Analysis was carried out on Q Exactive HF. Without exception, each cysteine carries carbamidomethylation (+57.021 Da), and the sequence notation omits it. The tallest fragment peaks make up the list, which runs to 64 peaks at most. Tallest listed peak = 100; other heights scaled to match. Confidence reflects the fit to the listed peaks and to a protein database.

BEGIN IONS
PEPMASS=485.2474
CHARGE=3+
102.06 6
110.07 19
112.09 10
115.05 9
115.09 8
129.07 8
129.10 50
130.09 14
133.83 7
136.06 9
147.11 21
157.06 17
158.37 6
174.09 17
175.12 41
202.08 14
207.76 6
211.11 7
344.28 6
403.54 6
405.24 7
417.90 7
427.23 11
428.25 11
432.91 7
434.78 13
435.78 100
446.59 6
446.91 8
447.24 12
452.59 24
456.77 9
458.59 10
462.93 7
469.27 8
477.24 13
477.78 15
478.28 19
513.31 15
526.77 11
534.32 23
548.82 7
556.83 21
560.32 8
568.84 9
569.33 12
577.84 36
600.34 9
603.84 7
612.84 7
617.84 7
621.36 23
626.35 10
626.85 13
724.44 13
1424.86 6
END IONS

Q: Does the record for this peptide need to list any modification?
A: Yes, it has phosphorylation on S9.

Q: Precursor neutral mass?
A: In daltons, 1452.720, from (m/z − 1.00728) × 3.

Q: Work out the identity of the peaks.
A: imm(E) 102.06 | imm(R-17) 112.09 | a2 174.09 | y1 175.12 | b2 202.08 | b8-17^2+ 427.23 | y7-98^2+ 428.25 | precursor-98^3+ 452.59 | y7^2+ 477.24 | y8-98^2+ 477.78 | y8^2+ 526.77 | y9-98^2+ 534.32 | y10-98^2+ 577.84 | y11-98^2+ 621.36

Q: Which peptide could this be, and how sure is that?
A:
1) NSSIVGRRS[+79.9663]LER	very strong

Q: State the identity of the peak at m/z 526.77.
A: Assignment for m/z 526.77: y8^2+, i.e. the last 8 residues (VGRRSLER), charge 2+.

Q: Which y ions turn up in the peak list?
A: y1, y7 and y8.

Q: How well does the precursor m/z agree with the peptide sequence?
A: Calculated m/z: 485.2472; error: +0.4 ppm.

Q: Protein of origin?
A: Dedicator of cytokinesis protein 7 (DOCK7, Q96N67), residues 438 to 449.